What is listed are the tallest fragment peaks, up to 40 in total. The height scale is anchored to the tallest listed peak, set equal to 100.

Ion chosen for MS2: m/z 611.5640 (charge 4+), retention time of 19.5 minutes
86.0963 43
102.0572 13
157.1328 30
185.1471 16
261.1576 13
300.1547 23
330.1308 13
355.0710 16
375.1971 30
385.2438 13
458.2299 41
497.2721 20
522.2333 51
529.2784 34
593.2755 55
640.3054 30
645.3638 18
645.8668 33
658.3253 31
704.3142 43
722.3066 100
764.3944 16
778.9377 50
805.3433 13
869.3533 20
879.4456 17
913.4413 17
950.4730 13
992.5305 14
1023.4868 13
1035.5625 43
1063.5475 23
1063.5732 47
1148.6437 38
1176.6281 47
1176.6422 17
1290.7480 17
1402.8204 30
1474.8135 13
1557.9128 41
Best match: LADLIERDHLLLATM(+15.99)EAM(+15.99)NGGK 0.99
Theoretical neutral mass: 2442.2247 Da | Precursor mass error: +0.9 ppm
Fragment matches: 261.1576: y3, 375.1971: y4, 522.2333: y5, 593.2755: y6, 722.3066: y7, 869.3533: y8, 300.1547: b3, 1063.5475: b9, 1176.6422: b10, 645.3638: b11^2+, 1402.8204: b12, 704.3142: y7-H2O, 950.4730: y17-H2O^2+, 778.9377: b14-H2O^2+, 157.1328: a2, 1035.5625: a9, 1148.6437: a10, 86.0963: immonium L/I

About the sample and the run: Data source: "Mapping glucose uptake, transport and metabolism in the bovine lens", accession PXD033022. The specimen is from Bos taurus. Proteolysis: trypsin. Note that the instrument was TripleTOF 5600.